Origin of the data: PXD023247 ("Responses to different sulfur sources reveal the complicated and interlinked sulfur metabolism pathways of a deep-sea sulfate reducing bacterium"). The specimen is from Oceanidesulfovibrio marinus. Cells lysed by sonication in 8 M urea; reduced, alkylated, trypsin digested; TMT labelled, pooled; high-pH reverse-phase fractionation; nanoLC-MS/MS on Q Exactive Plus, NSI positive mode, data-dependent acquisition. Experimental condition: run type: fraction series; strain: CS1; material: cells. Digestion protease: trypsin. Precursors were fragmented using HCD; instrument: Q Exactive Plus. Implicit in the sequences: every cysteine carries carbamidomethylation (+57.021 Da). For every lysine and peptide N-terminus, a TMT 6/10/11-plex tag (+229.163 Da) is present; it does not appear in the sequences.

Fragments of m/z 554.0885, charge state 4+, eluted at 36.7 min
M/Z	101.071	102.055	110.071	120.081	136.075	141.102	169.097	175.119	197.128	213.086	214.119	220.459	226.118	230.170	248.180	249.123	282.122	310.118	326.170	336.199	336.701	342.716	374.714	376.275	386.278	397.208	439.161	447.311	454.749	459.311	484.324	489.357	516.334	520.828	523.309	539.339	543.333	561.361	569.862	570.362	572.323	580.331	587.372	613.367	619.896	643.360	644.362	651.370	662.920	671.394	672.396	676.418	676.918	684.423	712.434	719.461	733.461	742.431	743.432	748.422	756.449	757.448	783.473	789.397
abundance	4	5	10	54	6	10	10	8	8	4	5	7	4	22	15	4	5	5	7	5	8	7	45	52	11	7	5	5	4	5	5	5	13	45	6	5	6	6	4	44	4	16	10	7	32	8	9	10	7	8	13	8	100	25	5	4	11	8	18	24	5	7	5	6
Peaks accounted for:
141.10,int(PA-CO)
169.10,int(PA)
214.12,int(VN)
226.12,int(PAG)
230.17,cleaved tag
342.72,y5-CH4SO^2
374.71,y5^2
376.28,y1
386.28,b3^2
459.31,y2-CH4SO
516.33,y3-CH4SO
520.83,b6^2
523.31,y2
561.36,b7-H2O^2
570.36,b7^2
580.33,y3
587.37,y4-CH4SO
619.90,b8^2
651.37,y4
676.92,b9^2
684.42,y5-CH4SO
733.46,b10^2
748.42,y5
Suggested sequence: ALKPGDVVNIPAGM[+15.9949]K
Match confidence: confident
Close rivals: n/a
Calculated mass: 2212.3222 Da
Mass error: +1.2 ppm
Share of listed intensity explained: 61%
Observed mass: 2212.325 Da